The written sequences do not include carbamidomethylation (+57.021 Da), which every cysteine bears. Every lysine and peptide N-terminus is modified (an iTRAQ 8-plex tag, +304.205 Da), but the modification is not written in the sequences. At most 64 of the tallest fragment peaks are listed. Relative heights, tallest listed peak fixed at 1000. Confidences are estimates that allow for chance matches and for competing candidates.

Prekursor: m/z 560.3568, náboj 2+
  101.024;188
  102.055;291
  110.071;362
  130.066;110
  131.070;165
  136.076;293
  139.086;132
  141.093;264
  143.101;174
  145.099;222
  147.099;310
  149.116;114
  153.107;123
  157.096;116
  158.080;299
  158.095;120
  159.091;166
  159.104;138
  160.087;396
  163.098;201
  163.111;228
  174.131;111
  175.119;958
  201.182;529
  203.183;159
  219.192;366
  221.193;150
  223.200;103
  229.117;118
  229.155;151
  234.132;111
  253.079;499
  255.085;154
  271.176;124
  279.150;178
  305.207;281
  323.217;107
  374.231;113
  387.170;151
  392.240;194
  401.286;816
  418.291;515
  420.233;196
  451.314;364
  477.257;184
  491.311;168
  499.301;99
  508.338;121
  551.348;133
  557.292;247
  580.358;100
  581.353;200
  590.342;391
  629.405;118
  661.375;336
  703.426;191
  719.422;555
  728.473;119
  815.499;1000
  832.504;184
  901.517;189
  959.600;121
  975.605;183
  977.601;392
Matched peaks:
mz,ion
158.095,y1-17
175.119,y1
271.176,y2-17
392.240,b1
401.286,y3
491.311,b2
551.348,precursor-18(2+)
629.405,y5
719.422,b4
728.473,y6
832.504,b5
Top candidate: SVIDLLR
Confidence in the match: 0.95
Modifications: only the fixed ones
Elemental formula: C43[13C]7H90N13[15N]O14
Calculated mass: 1118.6966 Da
Error: +2.2 ppm
Explained intensity: 22%

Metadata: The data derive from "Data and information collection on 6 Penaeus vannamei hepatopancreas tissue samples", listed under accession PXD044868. Taxonomy: Penaeus vannamei. Digestion was done with trypsin. Source instrument: Q Exactive HF.